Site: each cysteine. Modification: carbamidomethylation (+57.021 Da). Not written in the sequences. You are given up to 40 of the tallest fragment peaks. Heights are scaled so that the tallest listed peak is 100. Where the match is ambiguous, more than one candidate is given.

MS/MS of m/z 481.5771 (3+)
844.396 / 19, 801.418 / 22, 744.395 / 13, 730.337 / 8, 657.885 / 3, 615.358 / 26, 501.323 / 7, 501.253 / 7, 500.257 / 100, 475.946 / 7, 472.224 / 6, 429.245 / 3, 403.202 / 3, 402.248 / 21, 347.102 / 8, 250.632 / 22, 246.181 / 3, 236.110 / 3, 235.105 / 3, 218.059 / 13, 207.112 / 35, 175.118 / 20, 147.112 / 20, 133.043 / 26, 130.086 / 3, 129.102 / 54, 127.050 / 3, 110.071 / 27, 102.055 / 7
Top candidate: KGQLQCEVPGNGR
Match probability: 90%
Mods: only the fixed ones
Molecular formula: C58H99N21O20S
Mass error: -0.1 ppm
Matched intensity: 40%
Protein match: Enzyme (PP_4315, Q88EY5)
Protein's organism: Pseudomonas putida
Neutral mass: 1441.709 Da
Order taken from the database: K1-E7, G10-G12
Marked peaks:
175.118  y1+
403.202  y4+
500.257  y5+
250.632  y5++
844.396  b7+
102.055  Imm-E
133.043  Imm-C(cam)

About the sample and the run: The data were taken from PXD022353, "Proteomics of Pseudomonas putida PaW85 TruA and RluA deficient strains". Organism: Pseudomonas putida KT2440. Sample conditions: strain: PaW85 (KT2440 isogenic); material: whole cells; genotype: rluA deletion; medium: M9 glucose + casamino acids; time: mid-log phase. Cleavage enzyme: trypsin. Mass spectrometer used: LTQ Orbitrap XL.